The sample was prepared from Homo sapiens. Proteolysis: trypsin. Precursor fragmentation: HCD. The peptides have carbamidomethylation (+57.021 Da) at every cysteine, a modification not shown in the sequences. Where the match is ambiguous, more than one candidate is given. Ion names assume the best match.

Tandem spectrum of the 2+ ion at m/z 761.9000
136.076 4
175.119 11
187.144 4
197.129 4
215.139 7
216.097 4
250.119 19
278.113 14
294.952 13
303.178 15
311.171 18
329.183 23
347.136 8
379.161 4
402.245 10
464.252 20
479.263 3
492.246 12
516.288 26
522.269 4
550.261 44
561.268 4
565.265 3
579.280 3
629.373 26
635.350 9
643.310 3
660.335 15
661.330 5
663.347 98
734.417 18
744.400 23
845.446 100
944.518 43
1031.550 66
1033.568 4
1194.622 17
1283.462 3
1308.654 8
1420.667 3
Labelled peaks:
| m/z | ion |
|---|---|
| 175.119 | y1 |
| 303.178 | y2 |
| 402.245 | y3 |
| 516.288 | y4 |
| 629.373 | y5 |
| 744.400 | y6 |
| 845.446 | y7 |
| 944.518 | y8 |
| 1031.550 | y9 |
| 1194.622 | y10 |
| 1308.654 | y11 |
| 215.139 | b2 |
| 329.183 | b3 |
| 492.246 | b4 |
| 579.280 | b5 |
| 464.252 | y8-NH3++ |
| 197.129 | b2-H2O |
| 311.171 | b3-H2O |
| 561.268 | b5-H2O |
| 660.335 | b6-H2O |
| 187.144 | a2 |
| 216.097 | internal-TN |
| 250.119 | internal-NY-CO |
| 278.113 | internal-NY |
| 379.161 | internal-TNY |
| 136.076 | Imm-Y |
Top candidate: LTNYSVTDLNVQR
Confidence: firm
Other contenders: n/a
Mods: none; Mass error: +4.4 ppm; Bond coverage: 11 of 12; Taxon: Homo sapiens; Measured neutral mass: 1521.785 Da; Order not fixed by the main ion series: L1-T2